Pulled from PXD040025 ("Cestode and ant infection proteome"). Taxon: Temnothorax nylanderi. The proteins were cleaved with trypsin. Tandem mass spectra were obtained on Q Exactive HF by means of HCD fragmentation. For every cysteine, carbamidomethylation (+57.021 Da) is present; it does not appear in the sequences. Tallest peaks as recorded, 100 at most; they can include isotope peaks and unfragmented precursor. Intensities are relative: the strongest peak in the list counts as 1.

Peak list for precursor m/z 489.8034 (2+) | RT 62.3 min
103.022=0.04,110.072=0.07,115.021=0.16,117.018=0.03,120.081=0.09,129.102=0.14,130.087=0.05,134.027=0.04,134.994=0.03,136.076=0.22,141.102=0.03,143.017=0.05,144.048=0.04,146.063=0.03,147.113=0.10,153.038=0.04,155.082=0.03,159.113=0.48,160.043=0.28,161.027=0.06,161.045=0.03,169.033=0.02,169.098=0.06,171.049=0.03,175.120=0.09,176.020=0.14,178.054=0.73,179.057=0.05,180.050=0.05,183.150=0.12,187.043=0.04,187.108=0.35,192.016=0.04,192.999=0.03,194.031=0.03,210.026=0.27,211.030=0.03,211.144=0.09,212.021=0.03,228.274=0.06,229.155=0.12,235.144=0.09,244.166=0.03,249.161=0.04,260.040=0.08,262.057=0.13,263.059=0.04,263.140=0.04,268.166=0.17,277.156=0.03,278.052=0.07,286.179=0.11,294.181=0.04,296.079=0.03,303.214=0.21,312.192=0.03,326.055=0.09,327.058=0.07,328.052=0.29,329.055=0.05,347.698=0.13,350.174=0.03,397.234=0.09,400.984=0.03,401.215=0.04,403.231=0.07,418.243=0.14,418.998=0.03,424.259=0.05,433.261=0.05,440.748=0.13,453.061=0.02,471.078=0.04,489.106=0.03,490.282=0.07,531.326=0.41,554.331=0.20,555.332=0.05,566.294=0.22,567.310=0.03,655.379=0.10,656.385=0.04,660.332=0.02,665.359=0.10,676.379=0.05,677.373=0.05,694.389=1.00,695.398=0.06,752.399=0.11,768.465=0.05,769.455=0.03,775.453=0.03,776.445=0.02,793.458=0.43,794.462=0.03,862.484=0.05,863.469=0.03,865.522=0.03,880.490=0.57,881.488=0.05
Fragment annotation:
147.11: y1
554.33: y5
655.38: y6
768.47: y7
865.52: y8
433.26: y8 2+
211.14: b2
129.10: y1-H2O
130.09: y1-NH3
229.16: y2-NH3
424.26: y8-H2O 2+
183.15: a2
555.33: y5 13C
656.39: y6 13C
Possible sequences:
#1 IPLTPPNVK (confidence 0.90)
Mods: none
Molecular formula: C46H79N11O12
Calculated mass: 977.5910 Da
Precursor mass error: +1.3 ppm
Intensity explained: 11%
Precursor neutral mass: 977.592 Da
Order taken from the database: P5-V8